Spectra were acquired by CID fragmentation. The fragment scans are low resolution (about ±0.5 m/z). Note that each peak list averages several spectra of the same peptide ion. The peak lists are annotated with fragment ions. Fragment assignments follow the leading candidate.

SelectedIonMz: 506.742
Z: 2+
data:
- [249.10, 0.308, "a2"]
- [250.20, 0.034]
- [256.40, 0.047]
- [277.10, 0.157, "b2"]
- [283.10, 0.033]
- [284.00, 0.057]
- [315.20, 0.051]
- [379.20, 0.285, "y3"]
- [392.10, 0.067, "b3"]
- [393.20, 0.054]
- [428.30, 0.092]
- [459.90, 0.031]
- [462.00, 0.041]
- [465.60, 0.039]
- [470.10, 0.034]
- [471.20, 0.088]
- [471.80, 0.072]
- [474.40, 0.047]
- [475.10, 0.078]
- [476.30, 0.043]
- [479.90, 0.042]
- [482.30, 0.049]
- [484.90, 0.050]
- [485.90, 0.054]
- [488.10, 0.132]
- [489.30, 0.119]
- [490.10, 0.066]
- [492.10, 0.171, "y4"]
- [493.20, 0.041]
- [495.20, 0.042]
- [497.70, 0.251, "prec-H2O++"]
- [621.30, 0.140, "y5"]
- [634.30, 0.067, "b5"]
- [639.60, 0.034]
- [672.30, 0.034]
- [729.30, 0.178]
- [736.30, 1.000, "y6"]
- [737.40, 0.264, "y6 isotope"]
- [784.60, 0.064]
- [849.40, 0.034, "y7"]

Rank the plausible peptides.
YLDELGM[Oxidation]R, 99%

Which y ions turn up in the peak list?
y3, y4, y5, y6 and y7.

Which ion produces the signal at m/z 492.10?
m/z 492.10 corresponds to y4, i.e. the last 4 residues (LGMR), charge 1+.

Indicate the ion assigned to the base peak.
m/z 736.30, ion y6, the last 6 residues (DELGMR), charge 1+.